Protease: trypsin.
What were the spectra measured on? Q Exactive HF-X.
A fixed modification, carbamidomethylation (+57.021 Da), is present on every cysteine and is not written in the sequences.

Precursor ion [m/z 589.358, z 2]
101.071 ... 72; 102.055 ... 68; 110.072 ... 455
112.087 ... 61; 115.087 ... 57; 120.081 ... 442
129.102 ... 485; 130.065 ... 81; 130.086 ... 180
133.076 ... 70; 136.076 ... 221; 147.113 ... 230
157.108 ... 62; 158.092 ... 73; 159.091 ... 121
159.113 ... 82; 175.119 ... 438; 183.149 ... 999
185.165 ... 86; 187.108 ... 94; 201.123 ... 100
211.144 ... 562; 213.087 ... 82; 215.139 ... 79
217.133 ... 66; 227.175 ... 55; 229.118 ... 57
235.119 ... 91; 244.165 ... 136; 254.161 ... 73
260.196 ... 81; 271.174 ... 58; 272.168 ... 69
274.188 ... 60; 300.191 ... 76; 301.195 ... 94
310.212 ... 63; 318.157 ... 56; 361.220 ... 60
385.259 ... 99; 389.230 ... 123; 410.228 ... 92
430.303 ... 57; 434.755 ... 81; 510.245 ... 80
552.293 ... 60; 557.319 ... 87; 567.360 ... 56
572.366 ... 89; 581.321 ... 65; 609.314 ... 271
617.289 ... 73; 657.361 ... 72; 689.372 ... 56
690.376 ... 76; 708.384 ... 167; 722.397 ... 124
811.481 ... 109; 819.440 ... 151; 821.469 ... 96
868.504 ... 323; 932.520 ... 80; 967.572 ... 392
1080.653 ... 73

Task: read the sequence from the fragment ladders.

Precursor: m/z 589.358; charge: 2+; neutral mass: 1176.701 Da.

y ladder from the C-terminus, baseline water + proton = 19.018:
y1 147.113: +128.095 = K
y2 260.196: +113.083 = L/I
y4 430.303: +170.107 = a gap consistent with A + V, or G + L/I
y5 567.360: +137.057 = H
y7 811.481: +244.121 = a gap consistent with F + P, or L/I + M
y8 868.504: +57.023 = G
y9 967.572: +99.068 = V
y10 1080.653: +113.081 = L/I
Beyond the last y ion, up to the whole peptide (MH+): 97.06 = P

b ladder as read from the N-terminus, with a proton (1.007) as the base:
b2 211.144: +210.137 = a gap consistent with L/I + P
b3 310.212: +99.068 = V

Together the steps give PLVG[gap 244.121]H[gap 170.107]LK, with each open stretch written as its mass. L = Leu or Ile.

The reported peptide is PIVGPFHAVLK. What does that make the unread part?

244.121: PF, 244.121 by calculation
170.107: AV, 170.106 by calculation
The peptide's calculated mass is 1176.702 Da.

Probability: 99%
Annotation:
110.072 imm. H
120.081 imm. F
129.102 y1-H2O
130.086 y1-NH3
147.113 y1
183.149 a2
211.144 b2
260.196 y2
310.212 b3
410.228 b8²⁺
430.303 y4
434.755 y8²⁺
552.293 PFHAV internal
567.360 y5
811.481 y7
868.504 y8
967.572 y9
1080.653 y10